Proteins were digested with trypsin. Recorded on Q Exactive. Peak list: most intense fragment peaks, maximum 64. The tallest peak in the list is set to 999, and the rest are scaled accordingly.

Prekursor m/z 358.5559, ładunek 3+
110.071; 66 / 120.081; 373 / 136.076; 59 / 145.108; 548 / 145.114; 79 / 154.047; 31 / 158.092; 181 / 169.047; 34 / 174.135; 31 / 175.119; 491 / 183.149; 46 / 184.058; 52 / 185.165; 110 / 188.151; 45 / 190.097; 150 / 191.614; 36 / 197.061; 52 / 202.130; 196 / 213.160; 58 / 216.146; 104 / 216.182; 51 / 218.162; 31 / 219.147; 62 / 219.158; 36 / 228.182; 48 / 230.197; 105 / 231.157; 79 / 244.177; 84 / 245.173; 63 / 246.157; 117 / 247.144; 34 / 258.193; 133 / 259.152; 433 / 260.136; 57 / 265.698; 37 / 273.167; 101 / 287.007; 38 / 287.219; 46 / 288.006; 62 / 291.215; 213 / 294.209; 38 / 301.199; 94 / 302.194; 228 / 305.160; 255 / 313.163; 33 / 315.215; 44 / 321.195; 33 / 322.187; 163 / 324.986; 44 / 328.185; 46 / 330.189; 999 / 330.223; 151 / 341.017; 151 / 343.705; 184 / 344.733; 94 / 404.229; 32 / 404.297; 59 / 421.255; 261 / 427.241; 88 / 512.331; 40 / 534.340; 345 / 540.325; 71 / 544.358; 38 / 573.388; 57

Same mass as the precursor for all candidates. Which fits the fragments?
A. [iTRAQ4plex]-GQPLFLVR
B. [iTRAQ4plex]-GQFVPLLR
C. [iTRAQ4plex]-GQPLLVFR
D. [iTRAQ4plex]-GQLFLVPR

Option C. Matched b and y fragment ions: 6 for A, 3 for B, 8 for C and 3 for D.

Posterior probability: 0.99
Identified fragments: 175.119 = y1 +R | 322.187 = y2 +F | 421.255 = y3 +V | 534.340 = y4 +L | 202.130 = b1 +[iTRAQ4plex]-G | 330.189 = b2 +Q | 427.241 = b3 +P | 540.325 = b4 +L | 158.092 = y1-NH3 | 305.160 = y2-NH3 | 404.229 = y3-NH3 | 313.163 = b2-NH3 | 174.135 = a1 | 302.194 = a2 | 512.331 = a4 | 185.165 = int(LV-CO) | 213.160 = int(LV) | 219.147 = int(VF-CO) | 247.144 = int(VF) | 120.081 = F immonium | 145.108 = whole tag